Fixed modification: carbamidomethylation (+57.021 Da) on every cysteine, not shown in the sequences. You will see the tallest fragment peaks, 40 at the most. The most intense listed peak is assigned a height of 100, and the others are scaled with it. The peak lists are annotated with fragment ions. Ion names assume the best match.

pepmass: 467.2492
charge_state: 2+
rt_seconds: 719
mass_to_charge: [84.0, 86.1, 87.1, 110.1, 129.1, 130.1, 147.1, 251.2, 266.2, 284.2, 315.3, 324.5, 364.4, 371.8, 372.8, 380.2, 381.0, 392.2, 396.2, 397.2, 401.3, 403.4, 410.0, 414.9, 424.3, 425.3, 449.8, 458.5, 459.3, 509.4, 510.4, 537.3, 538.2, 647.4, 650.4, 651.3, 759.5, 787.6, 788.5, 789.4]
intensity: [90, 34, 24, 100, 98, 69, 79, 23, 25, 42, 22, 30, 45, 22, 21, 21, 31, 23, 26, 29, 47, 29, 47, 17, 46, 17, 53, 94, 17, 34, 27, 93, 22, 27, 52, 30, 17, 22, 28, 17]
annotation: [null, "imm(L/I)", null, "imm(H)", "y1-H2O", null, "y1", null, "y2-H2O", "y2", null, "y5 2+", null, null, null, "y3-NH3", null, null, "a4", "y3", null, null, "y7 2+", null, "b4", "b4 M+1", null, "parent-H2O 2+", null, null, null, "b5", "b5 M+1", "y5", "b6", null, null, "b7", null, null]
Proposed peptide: DGNHLIHK [99%]
Modified residues: none; Elemental formula: C40H64N14O12; Mass error: +1.1 ppm; Matched intensity: 57%; Bonds covered: 6 of 7; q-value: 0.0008; Source protein: Heat shock protein 40, putative (TGME49_265310, A0A125YIC6); Protein positions: 245-252; Organism: Toxoplasma gondii; Observed mass: 932.484 Da

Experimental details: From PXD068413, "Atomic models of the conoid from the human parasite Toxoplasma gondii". The sample comes from Toxoplasma gondii. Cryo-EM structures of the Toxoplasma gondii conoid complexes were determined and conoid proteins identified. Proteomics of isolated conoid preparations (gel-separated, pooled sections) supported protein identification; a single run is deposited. The proteins underwent trypsin digestion. For these measurements the instrument was Orbitrap Eclipse. Fragment m/z values are accurate only to about 0.5.